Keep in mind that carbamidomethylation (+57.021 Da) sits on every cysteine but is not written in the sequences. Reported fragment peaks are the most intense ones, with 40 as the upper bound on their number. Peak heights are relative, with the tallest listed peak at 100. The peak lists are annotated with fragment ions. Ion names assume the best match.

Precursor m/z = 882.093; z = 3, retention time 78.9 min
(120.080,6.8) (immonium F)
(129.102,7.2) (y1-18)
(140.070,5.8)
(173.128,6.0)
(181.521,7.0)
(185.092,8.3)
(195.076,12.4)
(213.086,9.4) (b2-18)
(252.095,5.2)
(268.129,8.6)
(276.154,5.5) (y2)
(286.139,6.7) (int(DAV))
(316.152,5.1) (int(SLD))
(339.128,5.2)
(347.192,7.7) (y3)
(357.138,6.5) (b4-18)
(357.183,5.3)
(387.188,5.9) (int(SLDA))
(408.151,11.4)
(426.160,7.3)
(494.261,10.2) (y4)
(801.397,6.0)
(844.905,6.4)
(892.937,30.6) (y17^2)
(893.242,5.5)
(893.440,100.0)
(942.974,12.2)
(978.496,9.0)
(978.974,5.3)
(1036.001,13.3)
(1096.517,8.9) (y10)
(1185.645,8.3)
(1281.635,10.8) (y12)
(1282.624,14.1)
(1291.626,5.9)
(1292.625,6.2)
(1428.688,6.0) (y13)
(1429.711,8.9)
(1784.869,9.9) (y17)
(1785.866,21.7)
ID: ETGSSLDAVPSTAFGKEDSSALFAEK (90%)
Chemical formula: C114H178N28O44
Calculated monoisotopic mass: 2643.2552 Da
Cleavages seen: 7 of 25
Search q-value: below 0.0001
Source protein: Uncharacterized protein (TGME49_219710, S8FZD4)
Residues: 1209-1234
Species: Toxoplasma gondii

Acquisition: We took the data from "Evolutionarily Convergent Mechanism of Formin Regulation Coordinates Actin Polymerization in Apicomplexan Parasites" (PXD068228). Derived from Toxoplasma gondii ME49. Digestion enzyme: trypsin. The instrument used was Orbitrap Eclipse.